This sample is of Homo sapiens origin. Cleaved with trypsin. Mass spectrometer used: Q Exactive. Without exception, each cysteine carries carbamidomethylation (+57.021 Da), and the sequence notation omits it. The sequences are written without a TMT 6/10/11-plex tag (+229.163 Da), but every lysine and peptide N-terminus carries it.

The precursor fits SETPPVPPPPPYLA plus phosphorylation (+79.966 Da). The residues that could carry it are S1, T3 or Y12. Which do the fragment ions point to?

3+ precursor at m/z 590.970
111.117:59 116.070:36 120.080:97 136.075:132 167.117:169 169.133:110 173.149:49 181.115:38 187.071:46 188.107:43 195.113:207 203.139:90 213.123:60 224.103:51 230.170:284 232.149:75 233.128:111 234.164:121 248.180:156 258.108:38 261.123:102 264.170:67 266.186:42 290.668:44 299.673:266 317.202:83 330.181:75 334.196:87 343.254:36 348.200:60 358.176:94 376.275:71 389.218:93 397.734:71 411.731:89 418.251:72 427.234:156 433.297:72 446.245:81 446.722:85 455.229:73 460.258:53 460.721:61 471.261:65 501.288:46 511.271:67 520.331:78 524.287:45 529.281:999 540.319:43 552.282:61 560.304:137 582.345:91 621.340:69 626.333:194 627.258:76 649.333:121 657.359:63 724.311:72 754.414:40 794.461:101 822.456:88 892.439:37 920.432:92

The evidence from b1 at 317.202 and b2 at 446.245 fits T3 and not S1. ion(s): y5 at 560.304, b3 at 627.258 and b6 at 920.432 | fits: T3 | does not fit: Y12. The peptide is SET[+79.9663]PPVPPPPPYLA; the site is T3.

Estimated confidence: 99%
Fragment annotation:
b3-H3PO4 529.28
tag ion 230.17
b4-H3PO4 626.33
y5 560.30
immonium Y 136.08
internal PPPPPY 649.33
internal PPY 358.18
internal PPPP 389.22
b6 920.43
y2 203.14
b6-H3PO4 822.46
b1 317.20
b2 446.25
b3 627.26
internal PPPY 455.23
a2 418.25
b4 724.31
internal PPYL 471.26
y6 657.36
internal PPPPY 552.28
y7 754.41
a6 892.44